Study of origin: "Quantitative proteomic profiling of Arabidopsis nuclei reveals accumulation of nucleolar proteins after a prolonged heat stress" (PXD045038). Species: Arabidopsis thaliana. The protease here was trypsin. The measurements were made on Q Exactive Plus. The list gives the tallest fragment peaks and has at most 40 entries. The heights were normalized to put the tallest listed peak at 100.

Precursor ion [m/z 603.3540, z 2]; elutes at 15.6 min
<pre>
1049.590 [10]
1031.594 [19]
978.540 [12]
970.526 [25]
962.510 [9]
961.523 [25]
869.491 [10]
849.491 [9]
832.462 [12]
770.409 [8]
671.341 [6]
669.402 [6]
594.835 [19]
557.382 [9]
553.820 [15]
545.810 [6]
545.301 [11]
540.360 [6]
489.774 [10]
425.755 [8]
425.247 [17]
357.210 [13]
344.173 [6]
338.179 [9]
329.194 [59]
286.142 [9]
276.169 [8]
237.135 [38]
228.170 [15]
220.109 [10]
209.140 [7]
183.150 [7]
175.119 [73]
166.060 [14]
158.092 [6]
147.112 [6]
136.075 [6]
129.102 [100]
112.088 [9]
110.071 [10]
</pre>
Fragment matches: 175.12 = y1+ +R, 557.38 = y4+ +LLR, 849.49 = y6+ +YE, 425.25 = y6++, 978.54 = y7+ +E, 489.77 = y7++, 553.82 = y8++ +K, 228.17 = b2+ +VK, 357.21 = b3+ +E, 1031.59 = b8+, 158.09 = y1-NH3+, 540.36 = y4-NH3+, 669.40 = y5-NH3+, 832.46 = y6-NH3+, 961.52 = y7-NH3+, 545.30 = y8-NH3++, 594.84 = precursor-NH3++, 112.09 = imm(R-NH3), 136.08 = imm(Y)
Candidates:
1. VKEYELLRR: 99%
Formula: C54H92N16O15
Calculated monoisotopic mass: 1204.6928 Da
Mass error: +0.5 ppm
Intensity explained: 44%
Observed mass: 1204.693 Da
Order not fixed by the main ion series: Y4-E5, L6-R8